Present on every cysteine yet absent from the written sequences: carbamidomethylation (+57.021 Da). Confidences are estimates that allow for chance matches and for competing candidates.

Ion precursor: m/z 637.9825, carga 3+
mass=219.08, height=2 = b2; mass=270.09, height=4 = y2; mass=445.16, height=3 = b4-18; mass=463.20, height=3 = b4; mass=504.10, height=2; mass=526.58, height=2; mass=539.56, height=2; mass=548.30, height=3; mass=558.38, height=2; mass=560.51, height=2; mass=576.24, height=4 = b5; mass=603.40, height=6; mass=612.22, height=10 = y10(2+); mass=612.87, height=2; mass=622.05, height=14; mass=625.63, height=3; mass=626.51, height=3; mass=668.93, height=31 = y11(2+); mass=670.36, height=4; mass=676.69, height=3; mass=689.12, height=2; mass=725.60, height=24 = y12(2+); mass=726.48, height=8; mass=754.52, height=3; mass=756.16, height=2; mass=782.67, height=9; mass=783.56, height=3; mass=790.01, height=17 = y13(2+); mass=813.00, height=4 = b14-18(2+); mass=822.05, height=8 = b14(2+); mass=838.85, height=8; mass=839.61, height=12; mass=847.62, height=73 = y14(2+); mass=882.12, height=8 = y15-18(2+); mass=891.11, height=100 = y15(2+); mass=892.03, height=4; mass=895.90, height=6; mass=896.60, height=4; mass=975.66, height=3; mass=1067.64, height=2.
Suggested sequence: MSDEILQQFEAVK[+8.0142]DDK[+8.0142]
Confidence: 0.99
Error: -0.5 ppm
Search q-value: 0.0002
Protein: 5-methyltetrahydrofolate-homocysteine methyltransferase (metH, A0A0H3KAS5)
Precursor neutral mass: 1910.926 Da
Order taken from the database: Q7-D14, D15-K16

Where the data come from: The biological source of the sample is Staphylococcus aureus subsp. aureus str. Newman. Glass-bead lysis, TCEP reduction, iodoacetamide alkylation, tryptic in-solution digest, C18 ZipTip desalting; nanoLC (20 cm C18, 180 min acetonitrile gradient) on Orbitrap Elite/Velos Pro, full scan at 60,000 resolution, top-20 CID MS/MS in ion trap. The proteins were cleaved with trypsin. Low-resolution MS/MS; allow 0.5 m/z on fragment masses.